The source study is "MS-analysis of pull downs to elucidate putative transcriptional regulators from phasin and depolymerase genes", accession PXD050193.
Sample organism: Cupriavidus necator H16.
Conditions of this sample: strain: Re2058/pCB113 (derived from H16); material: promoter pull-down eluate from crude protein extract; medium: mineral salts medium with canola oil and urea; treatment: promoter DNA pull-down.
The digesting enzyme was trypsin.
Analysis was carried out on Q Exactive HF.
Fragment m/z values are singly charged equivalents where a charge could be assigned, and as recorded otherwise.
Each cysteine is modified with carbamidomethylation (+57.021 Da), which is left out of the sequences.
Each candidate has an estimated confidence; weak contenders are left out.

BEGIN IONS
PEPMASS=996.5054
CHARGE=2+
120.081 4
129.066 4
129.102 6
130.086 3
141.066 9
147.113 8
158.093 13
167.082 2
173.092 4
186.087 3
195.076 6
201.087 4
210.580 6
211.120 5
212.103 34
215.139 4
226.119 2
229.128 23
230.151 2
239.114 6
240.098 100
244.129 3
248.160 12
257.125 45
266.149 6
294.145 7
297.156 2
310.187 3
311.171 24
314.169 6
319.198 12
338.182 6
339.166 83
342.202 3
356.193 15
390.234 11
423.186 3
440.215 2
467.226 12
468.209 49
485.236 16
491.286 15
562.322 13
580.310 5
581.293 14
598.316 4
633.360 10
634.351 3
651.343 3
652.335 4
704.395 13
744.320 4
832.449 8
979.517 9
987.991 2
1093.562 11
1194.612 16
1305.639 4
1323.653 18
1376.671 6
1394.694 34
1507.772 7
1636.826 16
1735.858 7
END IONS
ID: no peptide assigned
Neutral mass: 1990.996 Da